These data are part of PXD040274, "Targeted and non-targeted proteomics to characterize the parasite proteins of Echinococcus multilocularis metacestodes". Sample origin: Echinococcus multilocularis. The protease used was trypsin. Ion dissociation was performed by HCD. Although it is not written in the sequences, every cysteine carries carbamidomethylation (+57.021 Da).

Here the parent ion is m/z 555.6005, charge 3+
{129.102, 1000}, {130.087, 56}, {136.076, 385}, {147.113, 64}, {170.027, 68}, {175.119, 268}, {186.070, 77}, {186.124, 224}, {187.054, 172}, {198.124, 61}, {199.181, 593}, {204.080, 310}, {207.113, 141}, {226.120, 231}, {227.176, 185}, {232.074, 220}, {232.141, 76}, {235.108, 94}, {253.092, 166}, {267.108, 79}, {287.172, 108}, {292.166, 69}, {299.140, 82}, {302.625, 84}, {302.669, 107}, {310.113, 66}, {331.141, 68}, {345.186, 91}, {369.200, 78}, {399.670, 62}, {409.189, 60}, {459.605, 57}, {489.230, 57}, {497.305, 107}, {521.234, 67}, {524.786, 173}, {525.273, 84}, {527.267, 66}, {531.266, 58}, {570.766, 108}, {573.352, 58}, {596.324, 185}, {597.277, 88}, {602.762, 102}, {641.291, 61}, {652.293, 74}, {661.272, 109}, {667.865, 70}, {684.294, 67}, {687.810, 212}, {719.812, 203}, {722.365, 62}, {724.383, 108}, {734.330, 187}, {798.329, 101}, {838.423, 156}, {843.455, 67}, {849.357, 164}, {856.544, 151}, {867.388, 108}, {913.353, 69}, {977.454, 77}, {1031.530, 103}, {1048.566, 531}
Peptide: IIAYYKDHHDM(ox)SR (confidence 99%)
Mods: oxidation on M11 | Calculated monoisotopic mass: 1663.7777 Da | Explained intensity: 38% | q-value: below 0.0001 | Protein: Antigen II/3 (elp, Q05768) | Location: 174-186 | Species: Echinococcus multilocularis | Neutral mass: 1663.780 Da
Interpreted peaks:
{129.102, 1000} ?, {130.087, 56} ?, {136.076, 385} Y immonium, {147.113, 64} ?, {170.027, 68} ?, {175.119, 268} y1, {186.070, 77} ?, {186.124, 224} ?, {187.054, 172} ?, {198.124, 61} ?, {199.181, 593} a2, {204.080, 310} ?, {207.113, 141} ?, {226.120, 231} ?, {227.176, 185} b2, {232.074, 220} ?, {232.141, 76} ?, {235.108, 94} ?, {253.092, 166} ?, {267.108, 79} ?, {287.172, 108} ?, {292.166, 69} ?, {299.140, 82} y5-CH4SO++, {302.625, 84} ?, {302.669, 107} ?, {310.113, 66} ?, {331.141, 68} y5++, {345.186, 91} y3-CH4SO, {369.200, 78} ?, {399.670, 62} y6++, {409.189, 60} y3, {459.605, 57} ?, {489.230, 57} y8-CH4SO++, {497.305, 107} ?, {521.234, 67} y8++, {524.786, 173} ?, {525.273, 84} ?, {527.267, 66} ?, {531.266, 58} ?, {570.766, 108} y9-CH4SO++, {573.352, 58} ?, {596.324, 185} ?, {597.277, 88} y5-CH4SO, {602.762, 102} y9++, {641.291, 61} ?, {652.293, 74} y10-CH4SO++, {661.272, 109} y5, {667.865, 70} ?, {684.294, 67} y10++, {687.810, 212} y11-CH4SO++, {719.812, 203} y11++, {722.365, 62} ?, {724.383, 108} ?, {734.330, 187} y6-CH4SO, {798.329, 101} y6, {838.423, 156} ?, {843.455, 67} ?, {849.357, 164} y7-CH4SO, {856.544, 151} ?, {867.388, 108} ?, {913.353, 69} y7, {977.454, 77} y8-CH4SO, {1031.530, 103} ?, {1048.566, 531} ?